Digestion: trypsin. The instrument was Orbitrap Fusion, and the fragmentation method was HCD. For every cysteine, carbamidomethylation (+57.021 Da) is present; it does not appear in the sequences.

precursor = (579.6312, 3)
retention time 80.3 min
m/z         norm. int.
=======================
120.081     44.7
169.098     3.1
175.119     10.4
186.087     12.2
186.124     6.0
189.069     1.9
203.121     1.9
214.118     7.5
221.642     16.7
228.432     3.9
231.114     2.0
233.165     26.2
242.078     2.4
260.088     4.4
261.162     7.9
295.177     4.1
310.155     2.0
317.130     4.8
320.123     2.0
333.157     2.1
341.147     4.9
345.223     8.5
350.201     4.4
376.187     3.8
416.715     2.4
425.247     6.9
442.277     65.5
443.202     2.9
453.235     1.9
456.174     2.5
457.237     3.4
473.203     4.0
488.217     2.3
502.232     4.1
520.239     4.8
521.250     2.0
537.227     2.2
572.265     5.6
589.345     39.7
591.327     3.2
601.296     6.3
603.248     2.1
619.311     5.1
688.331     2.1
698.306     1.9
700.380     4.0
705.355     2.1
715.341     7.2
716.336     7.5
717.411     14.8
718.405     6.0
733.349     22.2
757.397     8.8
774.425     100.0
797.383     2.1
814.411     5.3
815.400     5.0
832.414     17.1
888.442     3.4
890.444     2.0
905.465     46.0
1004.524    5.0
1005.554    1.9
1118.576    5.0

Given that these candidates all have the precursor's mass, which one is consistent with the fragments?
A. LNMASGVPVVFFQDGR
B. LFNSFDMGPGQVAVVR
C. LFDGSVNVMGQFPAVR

C; LFDGSVNVMGQFPAVR. Per candidate, the matched b and y ions number 1 for A, 2 for B and 18 for C.

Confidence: secure
Fragment matches:
175.119	y1
345.223	y3
442.277	y4
221.642	y4++
589.345	y5
295.177	y5++
717.411	y6
774.425	y7
905.465	y8
453.235	y8++
1004.524	y9
1118.576	y10
261.162	b2
376.187	b3
520.239	b5
619.311	b6
733.349	b7
832.414	b8
425.247	y4-NH3
700.380	y6-NH3
757.397	y7-NH3
888.442	y8-NH3
502.232	b5-H2O
601.296	b6-H2O
715.341	b7-H2O
814.411	b8-H2O
815.400	b8-NH3
233.165	a2
705.355	a7
169.098	internal-PA
186.087	internal-GQ
186.124	internal-VN-CO
189.069	internal-MG
203.121	internal-VM-CO
214.118	internal-VN
231.114	internal-VM
242.078	internal-DGS-H2O
260.088	internal-DGS
317.130	internal-MGQ
320.123	internal-FDG
333.157	internal-GQF
120.081	imm F